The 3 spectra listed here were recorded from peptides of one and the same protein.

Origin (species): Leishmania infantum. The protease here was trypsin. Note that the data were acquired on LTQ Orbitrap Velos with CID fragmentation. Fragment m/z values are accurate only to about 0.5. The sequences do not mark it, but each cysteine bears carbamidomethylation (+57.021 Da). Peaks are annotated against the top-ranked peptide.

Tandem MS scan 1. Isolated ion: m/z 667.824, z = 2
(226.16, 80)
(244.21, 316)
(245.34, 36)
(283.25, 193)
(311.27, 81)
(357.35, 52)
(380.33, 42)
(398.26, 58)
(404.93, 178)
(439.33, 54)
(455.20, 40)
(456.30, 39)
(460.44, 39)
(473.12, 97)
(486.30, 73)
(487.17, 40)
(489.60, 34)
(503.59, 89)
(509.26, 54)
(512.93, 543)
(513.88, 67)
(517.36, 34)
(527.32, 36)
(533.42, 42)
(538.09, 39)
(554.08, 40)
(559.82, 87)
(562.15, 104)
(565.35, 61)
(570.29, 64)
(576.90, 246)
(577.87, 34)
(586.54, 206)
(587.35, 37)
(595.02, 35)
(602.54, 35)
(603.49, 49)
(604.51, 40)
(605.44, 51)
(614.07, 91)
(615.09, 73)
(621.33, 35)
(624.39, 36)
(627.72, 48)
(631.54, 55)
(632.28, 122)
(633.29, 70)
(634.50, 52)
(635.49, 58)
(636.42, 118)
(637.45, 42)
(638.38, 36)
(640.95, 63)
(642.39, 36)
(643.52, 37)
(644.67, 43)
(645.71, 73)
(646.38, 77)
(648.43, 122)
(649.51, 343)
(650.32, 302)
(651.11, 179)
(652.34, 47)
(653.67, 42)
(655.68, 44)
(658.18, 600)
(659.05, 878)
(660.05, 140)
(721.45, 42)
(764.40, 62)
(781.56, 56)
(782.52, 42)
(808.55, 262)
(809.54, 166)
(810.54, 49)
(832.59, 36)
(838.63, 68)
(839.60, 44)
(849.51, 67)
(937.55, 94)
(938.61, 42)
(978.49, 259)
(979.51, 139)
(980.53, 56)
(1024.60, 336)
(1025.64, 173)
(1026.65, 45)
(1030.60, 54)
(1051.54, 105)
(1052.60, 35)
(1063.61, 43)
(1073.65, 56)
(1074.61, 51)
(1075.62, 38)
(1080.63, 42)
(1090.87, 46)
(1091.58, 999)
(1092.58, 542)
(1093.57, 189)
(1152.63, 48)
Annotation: 244.21 y2 +PK, 357.35 y3 +I, 486.30 y4 +E, 808.55 y7 +HGQ, 404.93 y7++, 937.55 y8 +E, 1024.60 y9 +S, 512.93 y9++, 586.54 y10++ +F, 311.27 b2 +YF, 398.26 b3 +S, 527.32 b4 +E, 721.45 b6 +HG, 849.51 b7 +Q, 978.49 b8 +E, 1091.58 b9 +I, 226.16 y2-H2O, 380.33 b3-H2O, 509.26 b4-H2O, 646.38 b5-H2O, 283.25 a2, 1063.61 a9, 659.05 parent-H2O++, 809.54 y7 M+1, 938.61 y8 M+1, 979.51 b8 M+1, 1025.64 y9 M+1, 1092.58 b9 M+1
Sequence: YFSEHGQEIPK
Confidence in the match: firm

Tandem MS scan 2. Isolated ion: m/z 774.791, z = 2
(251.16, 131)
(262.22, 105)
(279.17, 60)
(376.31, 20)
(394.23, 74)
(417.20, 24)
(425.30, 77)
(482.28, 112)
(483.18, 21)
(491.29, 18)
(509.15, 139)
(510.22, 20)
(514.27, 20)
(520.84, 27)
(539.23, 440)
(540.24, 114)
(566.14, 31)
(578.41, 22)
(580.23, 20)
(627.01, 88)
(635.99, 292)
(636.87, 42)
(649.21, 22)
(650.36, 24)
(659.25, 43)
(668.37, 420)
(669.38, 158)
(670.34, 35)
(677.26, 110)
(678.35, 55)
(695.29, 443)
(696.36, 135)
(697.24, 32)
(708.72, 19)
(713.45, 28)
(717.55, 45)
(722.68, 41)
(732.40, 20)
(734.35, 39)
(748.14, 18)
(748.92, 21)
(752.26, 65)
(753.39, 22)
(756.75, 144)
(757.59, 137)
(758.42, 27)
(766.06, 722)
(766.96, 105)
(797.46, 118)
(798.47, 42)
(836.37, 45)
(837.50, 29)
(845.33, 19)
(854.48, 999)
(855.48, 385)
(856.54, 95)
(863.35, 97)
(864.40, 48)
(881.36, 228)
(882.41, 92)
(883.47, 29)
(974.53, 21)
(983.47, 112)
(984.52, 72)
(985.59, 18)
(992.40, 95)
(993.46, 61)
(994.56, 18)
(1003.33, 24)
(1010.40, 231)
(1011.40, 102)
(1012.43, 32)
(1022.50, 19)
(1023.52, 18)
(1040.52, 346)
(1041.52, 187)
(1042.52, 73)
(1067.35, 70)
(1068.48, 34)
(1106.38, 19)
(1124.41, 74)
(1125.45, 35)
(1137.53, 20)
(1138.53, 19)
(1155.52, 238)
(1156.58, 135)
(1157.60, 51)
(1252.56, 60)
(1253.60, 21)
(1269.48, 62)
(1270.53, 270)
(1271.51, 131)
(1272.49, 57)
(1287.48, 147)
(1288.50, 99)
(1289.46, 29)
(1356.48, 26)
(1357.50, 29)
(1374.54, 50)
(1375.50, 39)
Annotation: 262.22 y2 +SR, 425.30 y3 +Y, 482.28 y4 +G, 539.23 y5 +G, 668.37 y6 +E, 797.46 y7 +E, 854.48 y8 +G, 983.47 y9 +E, 1040.52 y10 +G, 520.84 y10++, 1155.52 y11 +D, 578.41 y11++, 1270.53 y12 +D, 635.99 y12++, 279.17 b2 +DY, 394.23 b3 +D, 509.15 b4 +D, 566.14 b5 +G, 695.29 b6 +E, 752.26 b7 +G, 881.36 b8 +E, 1010.40 b9 +E, 1067.35 b10 +G, 1124.41 b11 +G, 1287.48 b12 +Y, 1374.54 b13 +S, 650.36 y6-H2O, 836.37 y8-H2O, 1022.50 y10-H2O, 1137.53 y11-H2O, 1252.56 y12-H2O, 627.01 y12-H2O++, 376.31 b3-H2O, 491.29 b4-H2O, 677.26 b6-H2O, 734.35 b7-H2O, 863.35 b8-H2O, 992.40 b9-H2O, 1106.38 b11-H2O, 1269.48 b12-H2O, 1356.48 b13-H2O, 251.16 a2, 766.06 parent-H2O++, 483.18 y4 M+1, 510.22 b4 M+1, 540.24 y5 M+1, 669.38 y6 M+1, 678.35 b6-H2O M+1, 696.36 b6 M+1, 753.39 b7 M+1, 798.47 y7 M+1, 855.48 y8 M+1, 864.40 b8-H2O M+1, 882.41 b8 M+1, 984.52 y9 M+1, 993.46 b9-H2O M+1, 1011.40 b9 M+1, 1041.52 y10 M+1, 1068.48 b10 M+1, 1125.45 b11 M+1, 1156.58 y11 M+1, 1271.51 y12 M+1, 1288.50 b12 M+1, 1375.50 b13 M+1
Sequence: DYDDGEGEEGGYSR
Confidence in the match: firm

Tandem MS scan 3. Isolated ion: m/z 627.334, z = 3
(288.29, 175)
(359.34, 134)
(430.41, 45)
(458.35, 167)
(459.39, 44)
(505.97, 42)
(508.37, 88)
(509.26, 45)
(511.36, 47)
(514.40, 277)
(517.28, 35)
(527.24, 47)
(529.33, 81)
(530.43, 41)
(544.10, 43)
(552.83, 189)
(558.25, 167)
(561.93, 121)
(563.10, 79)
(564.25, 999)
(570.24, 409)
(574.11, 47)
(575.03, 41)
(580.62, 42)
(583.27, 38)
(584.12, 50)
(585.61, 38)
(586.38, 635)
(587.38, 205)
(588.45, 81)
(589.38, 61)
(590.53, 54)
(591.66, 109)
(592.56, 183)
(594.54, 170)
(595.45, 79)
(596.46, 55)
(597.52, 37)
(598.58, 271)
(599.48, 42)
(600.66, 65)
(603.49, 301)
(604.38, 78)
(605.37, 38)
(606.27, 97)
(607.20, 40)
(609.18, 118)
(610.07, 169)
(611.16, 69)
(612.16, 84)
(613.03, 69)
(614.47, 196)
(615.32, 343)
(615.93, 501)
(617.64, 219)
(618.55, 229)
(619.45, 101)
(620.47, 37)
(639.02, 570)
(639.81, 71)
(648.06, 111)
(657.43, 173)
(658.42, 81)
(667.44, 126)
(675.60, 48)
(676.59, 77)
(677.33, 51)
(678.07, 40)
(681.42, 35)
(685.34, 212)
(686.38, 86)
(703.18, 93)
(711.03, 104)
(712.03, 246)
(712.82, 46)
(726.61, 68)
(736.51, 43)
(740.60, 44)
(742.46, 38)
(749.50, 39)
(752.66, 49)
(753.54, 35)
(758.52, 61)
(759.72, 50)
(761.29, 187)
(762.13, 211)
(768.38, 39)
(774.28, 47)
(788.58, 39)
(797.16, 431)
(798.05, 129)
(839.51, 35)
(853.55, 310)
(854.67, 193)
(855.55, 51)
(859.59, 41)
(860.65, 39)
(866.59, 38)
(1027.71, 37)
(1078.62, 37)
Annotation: 288.29 y2 +LR, 359.34 y3 +A, 458.35 y4 +V, 529.33 y5 +A, 586.38 y6 +G, 657.43 y7 +A, 758.52 y8 +T, 859.59 y9 +T, 1027.71 y11 +PA, 514.40 y11++, 598.58 y13++ +PA, 527.24 b5, 614.47 b6 +S, 685.34 b7 +A, 561.93 b12++, 648.06 b14++ +TA, 712.03 b16++ +GA, 761.29 b17++ +V, 797.16 b18++ +A, 552.83 b12-H2O++, 603.49 b13-H2O++, 639.02 b14-H2O++, 667.44 b15-H2O++ or b7-H2O, 853.55 b19++ or b9, 459.39 y4 M+1, 587.38 y6 M+1, 658.42 y7 M+1, 686.38 b7 M+1
Sequence: TAPQESAPAPATTAGAVALR
Confidence in the match: firm

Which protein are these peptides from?
Probable eukaryotic initiation factor 4A (LINJ_35_3150, A4IBK1).

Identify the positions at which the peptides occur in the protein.
DYDDGEGEEGGYSR (238-251), TAPQESAPAPATTAGAVALR (375-394), YFSEHGQEIPK (839-849).

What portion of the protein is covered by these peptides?
In residues: 45 of 924, or 5%.